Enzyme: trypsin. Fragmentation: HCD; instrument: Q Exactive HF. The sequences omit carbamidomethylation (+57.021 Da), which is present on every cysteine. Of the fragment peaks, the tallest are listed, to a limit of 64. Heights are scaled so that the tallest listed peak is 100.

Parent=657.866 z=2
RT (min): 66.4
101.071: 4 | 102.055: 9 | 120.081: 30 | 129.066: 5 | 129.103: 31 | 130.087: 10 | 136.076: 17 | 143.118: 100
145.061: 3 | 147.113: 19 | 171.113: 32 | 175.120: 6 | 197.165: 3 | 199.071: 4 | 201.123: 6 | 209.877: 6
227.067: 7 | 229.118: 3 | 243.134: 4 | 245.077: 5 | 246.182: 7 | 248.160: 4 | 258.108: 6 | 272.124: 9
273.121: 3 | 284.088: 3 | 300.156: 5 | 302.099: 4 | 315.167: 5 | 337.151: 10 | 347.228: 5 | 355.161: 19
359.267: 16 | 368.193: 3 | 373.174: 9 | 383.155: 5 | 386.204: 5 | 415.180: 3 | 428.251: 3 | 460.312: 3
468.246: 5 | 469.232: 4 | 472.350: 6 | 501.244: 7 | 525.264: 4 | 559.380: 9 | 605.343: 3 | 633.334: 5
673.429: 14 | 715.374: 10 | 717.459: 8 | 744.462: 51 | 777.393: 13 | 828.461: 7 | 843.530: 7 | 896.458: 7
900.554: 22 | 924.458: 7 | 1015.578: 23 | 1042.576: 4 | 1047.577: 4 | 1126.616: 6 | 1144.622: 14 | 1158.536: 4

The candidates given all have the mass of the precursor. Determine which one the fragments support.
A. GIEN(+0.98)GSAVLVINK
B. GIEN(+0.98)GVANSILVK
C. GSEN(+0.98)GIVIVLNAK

It is B, GIEN(+0.98)GVANSILVK.

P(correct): 99%
Peak annotations:
- 147.113: y1
- 246.182: y2
- 359.267: y3
- 472.350: y4
- 559.380: y5
- 673.429: y6
- 744.462: y7
- 843.530: y8
- 900.554: y9
- 1015.578: y10
- 1144.622: y11
- 171.113: b2
- 300.156: b3
- 415.180: b4
- 129.103: y1-H2O
- 130.087: y1-NH3
- 1126.616: y11-H2O
- 143.118: a2
- 201.123: int. SI
- 227.067: int. EN(+0.98)-H2O
- 243.134: int. IE
- 245.077: int. EN(+0.98)
- 272.124: int. N(+0.98)GV
- 273.121: int. ANS
- 284.088: int. EN(+0.98)G-H2O
- 302.099: int. EN(+0.98)G
- 315.167: int. NSI
- 386.204: int. ANSI
- 428.251: int. NSIL
- 102.055: E immonium